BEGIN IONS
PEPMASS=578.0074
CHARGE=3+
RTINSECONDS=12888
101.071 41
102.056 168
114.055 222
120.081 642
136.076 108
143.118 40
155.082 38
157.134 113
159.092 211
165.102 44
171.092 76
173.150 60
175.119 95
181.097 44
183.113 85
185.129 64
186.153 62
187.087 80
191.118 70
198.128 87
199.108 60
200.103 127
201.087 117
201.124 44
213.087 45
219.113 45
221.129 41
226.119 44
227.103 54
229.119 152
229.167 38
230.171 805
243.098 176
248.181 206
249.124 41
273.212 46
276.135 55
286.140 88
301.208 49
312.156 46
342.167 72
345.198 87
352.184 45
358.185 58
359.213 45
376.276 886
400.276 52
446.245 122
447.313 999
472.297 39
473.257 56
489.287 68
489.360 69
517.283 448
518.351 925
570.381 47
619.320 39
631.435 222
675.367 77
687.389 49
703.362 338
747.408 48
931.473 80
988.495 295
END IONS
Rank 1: [+229.1629]-DTAWLDGLIAAK[+229.1629]
Match confidence: very strong
PTMs: a TMT 6/10/11-plex tag on the N-terminus and a TMT 6/10/11-plex tag on K12
Molecular formula: C74[13C]8H132N16[15N]2O22
Calculated monoisotopic mass: 1730.9973 Da
Mass error: +1.8 ppm
Matched intensity: 62%
Cleavages seen: 10 of 11
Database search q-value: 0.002
Cleavage: one end was not made by the enzyme
Residues whose order the peaks leave open: L5-D6
Identified fragments: {"157.134": "IA-CO internal", "159.092": "Imm-W", "185.129": "IA internal", "201.124": "LD-CO internal", "229.119": "LD internal", "230.171": "whole tag", "286.140": "LDG internal", "345.198": "b1", "376.276": "y1", "446.245": "b2", "447.313": "y2", "489.287": "a3", "517.283": "b3", "518.351": "y3", "631.435": "y4", "675.367": "a4", "703.362": "b4", "931.473": "b6", "988.495": "b7"}

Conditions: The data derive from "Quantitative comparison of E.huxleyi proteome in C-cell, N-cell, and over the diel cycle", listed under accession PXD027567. The sample is from Emiliania huxleyi. Proteolytic enzyme: trypsin. Tandem mass spectra were obtained on Q Exactive HF by means of HCD fragmentation.